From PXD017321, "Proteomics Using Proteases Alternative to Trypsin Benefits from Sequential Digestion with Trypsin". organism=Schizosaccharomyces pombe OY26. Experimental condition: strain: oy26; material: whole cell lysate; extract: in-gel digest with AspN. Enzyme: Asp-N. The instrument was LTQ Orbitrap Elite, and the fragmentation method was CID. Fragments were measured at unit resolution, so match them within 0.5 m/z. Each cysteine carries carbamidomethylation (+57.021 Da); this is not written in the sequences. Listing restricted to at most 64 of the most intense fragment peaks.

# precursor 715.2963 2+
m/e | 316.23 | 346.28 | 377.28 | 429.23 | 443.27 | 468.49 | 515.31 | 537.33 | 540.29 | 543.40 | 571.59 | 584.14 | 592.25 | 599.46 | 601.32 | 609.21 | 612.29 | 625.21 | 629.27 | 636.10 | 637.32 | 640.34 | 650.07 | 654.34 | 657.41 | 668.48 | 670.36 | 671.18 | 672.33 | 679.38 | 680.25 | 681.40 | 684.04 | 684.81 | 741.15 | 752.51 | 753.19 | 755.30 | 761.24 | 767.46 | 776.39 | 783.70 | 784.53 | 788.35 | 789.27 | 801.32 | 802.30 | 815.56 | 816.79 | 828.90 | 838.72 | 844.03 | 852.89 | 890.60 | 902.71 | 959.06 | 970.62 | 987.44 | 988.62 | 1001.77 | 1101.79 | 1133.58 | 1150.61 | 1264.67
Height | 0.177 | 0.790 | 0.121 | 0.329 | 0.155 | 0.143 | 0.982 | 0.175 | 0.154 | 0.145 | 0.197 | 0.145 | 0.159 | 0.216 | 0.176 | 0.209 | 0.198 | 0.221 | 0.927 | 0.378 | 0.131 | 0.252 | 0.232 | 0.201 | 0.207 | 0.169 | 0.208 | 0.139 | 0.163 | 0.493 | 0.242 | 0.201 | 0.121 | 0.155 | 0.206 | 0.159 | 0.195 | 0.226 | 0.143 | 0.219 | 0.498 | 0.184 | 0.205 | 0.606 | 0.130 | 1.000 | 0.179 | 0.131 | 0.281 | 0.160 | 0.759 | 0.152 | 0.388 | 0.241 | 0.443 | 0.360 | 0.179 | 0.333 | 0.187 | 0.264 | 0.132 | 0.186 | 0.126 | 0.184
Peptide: DNFYNFWYNF
How sure: 99%
Elemental formula: C72H80N14O18
Theoretical neutral mass: 1428.5775 Da
Mass error: +0.4 ppm
Intensity explained: 25%
Bond coverage: 7 of 9
Precursor neutral mass: 1428.578 Da
Residues whose order the peaks leave open: D1-F3
Annotated peaks:
- y3, 443.27
- y4, 629.27
- y5, 776.39
- b3, 377.28
- b4, 540.29
- b5, 654.34
- b6, 801.32
- b7, 987.44
- b8, 1150.61
- b9, 1264.67
- y4-NH3, 612.29
- b6 M+1, 802.30
- b7 M+1, 988.62